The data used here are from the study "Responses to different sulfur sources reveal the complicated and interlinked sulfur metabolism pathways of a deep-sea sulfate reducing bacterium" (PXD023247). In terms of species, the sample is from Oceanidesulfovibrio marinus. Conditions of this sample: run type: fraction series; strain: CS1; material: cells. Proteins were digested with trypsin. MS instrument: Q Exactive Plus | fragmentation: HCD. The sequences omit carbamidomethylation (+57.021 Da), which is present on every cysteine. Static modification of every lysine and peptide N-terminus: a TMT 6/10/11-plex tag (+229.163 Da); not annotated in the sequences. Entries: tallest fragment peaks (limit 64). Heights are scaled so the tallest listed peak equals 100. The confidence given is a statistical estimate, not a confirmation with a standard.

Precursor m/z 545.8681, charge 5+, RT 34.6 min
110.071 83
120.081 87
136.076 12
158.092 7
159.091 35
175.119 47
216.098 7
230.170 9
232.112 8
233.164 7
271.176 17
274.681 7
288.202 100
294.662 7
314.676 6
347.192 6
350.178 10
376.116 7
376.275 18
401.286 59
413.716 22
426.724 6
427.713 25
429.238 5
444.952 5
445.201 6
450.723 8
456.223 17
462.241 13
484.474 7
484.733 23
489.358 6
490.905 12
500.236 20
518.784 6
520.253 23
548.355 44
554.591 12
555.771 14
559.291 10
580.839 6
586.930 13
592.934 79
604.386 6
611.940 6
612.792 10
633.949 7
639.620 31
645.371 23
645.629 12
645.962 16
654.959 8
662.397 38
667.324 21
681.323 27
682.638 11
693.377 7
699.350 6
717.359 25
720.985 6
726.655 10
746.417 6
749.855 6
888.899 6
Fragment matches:
mz,ion
110.071,Imm-H
120.081,Imm-F
136.076,Imm-Y
158.092,y1-NH3
159.091,Imm-W
175.119,y1
216.098,internal TN
230.170,tag ion
271.176,y2-NH3
274.681,y4++
288.202,y2
401.286,y3
427.713,b6++
456.223,b7++
484.733,b8++
500.236,b14+++
520.253,b9++
548.355,y4
554.591,b15+++
555.771,b10++
559.291,b3
592.934,b16+++
612.792,b12++
645.371,y5-NH3
654.959,b17+++
662.397,y5
681.323,b13++
699.350,b5-H2O
717.359,b5
726.655,b19+++
746.417,y6-NH3
749.855,b14++
888.899,b16++
Best hit: AEETGHGGAAGGHHYDWTNFILR 0.99
PTMs: only the fixed ones | Chemical formula: C118[13C]4H174N35[15N]O36 | Calculated monoisotopic mass: 2724.2996 Da | Precursor error: +1.7 ppm | Share of listed intensity explained: 75% | Bonds covered: 18 of 22 | Protein: ATP synthase subunit b (atpF, A0A6P1ZK30) | Protein's organism: Oceanidesulfovibrio marinus | Neutral mass: 2724.304 Da | Specificity: one end was not made by the enzyme